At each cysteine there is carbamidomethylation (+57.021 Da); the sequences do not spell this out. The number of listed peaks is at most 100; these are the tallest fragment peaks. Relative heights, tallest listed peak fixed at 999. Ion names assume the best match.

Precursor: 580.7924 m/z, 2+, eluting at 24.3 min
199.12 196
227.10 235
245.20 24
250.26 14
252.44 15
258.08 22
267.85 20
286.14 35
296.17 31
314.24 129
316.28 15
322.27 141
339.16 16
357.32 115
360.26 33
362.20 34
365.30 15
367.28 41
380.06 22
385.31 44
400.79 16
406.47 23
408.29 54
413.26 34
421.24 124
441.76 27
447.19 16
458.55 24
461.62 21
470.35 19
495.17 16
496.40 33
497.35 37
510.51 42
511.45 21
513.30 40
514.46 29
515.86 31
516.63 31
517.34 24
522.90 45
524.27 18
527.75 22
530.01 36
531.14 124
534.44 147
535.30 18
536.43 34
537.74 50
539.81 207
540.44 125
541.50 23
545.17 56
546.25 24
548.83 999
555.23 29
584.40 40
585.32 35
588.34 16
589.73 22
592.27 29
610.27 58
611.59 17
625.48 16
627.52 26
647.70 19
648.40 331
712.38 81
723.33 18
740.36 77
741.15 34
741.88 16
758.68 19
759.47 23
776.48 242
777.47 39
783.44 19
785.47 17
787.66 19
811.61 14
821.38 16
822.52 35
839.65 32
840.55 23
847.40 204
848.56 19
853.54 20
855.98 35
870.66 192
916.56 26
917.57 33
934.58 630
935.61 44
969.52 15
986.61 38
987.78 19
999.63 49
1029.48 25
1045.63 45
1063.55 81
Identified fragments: 199.12 a2 | 227.10 b2 | 286.14 a3 | 296.17 b3-H2O | 314.24 b3 | 322.27 y2 | 357.32 a4 | 367.28 b4-H2O | 385.31 b4 | 421.24 y3 | 513.30 b5 | 517.34 y4-NH3 | 534.44 y4 | 535.30 y4 isotope | 610.27 b6-NH3 | 648.40 y5 | 712.38 a7 | 740.36 b7 | 759.47 y6-NH3 | 776.48 y6 | 777.47 y6 isotope | 822.52 b8-NH3 | 847.40 y7 | 848.56 y7 isotope | 916.56 y8-H2O | 917.57 y8-NH3 | 934.58 y8 | 935.61 y8 isotope | 986.61 b9 | 987.78 b9 isotope | 1045.63 y9-H2O | 1063.55 y9
Best match: PESAQNIVM[Oxidation]R
Confidence: very high
PTMs: oxidation on M9
Calculated mass: 1159.5656 Da
Precursor mass error: +4.0 ppm
Matched intensity: 50%
Backbone bonds with an ion: 9 of 9
Neutral mass: 1159.570 Da

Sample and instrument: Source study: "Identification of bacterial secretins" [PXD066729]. Sample details: organism: Limnospira platensis (Arthrospira platensis); material: cell envelope. The digestion used trypsin. Setup: LTQ Orbitrap Elite, CID. Fragment m/z values are accurate only to about 0.5.